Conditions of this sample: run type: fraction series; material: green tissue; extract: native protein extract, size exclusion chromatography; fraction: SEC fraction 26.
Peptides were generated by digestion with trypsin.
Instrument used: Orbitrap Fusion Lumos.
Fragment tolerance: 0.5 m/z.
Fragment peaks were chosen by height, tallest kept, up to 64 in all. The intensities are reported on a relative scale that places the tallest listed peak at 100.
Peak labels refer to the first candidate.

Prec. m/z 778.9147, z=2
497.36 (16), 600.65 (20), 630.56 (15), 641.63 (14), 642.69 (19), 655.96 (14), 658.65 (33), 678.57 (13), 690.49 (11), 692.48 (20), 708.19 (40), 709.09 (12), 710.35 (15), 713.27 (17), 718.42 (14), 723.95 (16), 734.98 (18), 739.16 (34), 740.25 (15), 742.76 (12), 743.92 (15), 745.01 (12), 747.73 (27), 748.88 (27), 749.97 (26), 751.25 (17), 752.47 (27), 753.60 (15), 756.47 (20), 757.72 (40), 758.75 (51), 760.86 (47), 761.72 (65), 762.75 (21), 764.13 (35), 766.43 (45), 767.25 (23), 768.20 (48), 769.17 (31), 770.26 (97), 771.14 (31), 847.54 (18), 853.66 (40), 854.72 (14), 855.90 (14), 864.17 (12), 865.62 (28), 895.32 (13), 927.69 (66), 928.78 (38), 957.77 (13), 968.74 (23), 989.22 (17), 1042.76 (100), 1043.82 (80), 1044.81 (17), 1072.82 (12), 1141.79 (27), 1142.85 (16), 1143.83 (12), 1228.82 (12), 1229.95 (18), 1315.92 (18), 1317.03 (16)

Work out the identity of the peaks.
927.69 (y8); 1042.76 (y9 +D); 1141.79 (y10 +V); 1228.82 (y11 +S); 1315.92 (y12 +S); 658.65 (y12^2); 708.19 (y13^2 +V); 630.56 (b7); 968.74 (b10 +PQL); 497.36 (b6-18); 770.26 (precursor-18^2); 928.78 (y8 13C); 1043.82 (y9 13C); 1142.85 (y10 13C); 1317.03 (y12 13C)

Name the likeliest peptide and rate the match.
* AAVSSVDPQLEVVDK (very strong, 99%)

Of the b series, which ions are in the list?
b7 and b10.